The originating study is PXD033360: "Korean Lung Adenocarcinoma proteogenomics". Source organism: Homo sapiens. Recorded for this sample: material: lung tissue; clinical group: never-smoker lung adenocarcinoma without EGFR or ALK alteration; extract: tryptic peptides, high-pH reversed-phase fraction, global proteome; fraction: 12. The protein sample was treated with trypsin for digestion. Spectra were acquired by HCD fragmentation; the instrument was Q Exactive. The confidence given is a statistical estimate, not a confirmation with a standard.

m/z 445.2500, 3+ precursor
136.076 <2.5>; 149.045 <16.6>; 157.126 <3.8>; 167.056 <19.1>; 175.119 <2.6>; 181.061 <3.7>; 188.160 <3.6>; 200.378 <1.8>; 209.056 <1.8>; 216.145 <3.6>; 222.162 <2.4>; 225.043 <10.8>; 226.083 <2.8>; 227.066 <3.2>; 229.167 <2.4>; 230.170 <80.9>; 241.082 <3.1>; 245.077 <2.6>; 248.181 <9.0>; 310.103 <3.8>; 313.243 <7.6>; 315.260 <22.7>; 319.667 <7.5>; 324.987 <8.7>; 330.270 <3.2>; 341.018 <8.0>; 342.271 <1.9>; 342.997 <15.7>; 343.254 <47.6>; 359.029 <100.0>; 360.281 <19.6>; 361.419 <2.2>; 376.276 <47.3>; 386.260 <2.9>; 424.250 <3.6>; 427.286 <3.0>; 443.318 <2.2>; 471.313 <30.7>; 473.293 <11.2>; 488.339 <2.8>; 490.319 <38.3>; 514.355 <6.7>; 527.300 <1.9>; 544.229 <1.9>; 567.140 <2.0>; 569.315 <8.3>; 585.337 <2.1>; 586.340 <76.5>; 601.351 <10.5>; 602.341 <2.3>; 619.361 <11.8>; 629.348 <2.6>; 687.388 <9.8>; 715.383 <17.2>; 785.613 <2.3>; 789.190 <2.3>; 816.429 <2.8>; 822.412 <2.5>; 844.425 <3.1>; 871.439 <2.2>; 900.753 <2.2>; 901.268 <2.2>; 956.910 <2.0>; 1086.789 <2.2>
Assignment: (tmt)-IQDEENK(tmt)
Match confidence: very high
Modified residues: a TMT 6/10/11-plex tag on the N-terminus and a TMT 6/10/11-plex tag on K7
Elemental formula: C51[13C]8H98N12[15N]2O20
Monoisotopic mass: 1332.7291 Da
Bond coverage: 6 of 6
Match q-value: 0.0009
Organism: Homo sapiens
Precursor neutral mass: 1332.728 Da
Order not shown by the fragments: none
Explained peaks:
m/z 230.170: cleaved tag
m/z 586.340: b3
m/z 343.254: b1
m/z 376.276: y1
m/z 490.319: y2
m/z 471.313: b2
m/z 315.260: a1
m/z 715.383: b4
m/z 619.361: y3
m/z 473.293: y2-NH3
m/z 601.351: y3-H2O
m/z 687.388: a4
m/z 569.315: b3-NH3
m/z 227.066: internal DE-H2O
m/z 844.425: b5
m/z 816.429: a5
m/z 245.077: internal DE
m/z 602.341: y3-NH3
m/z 443.318: a2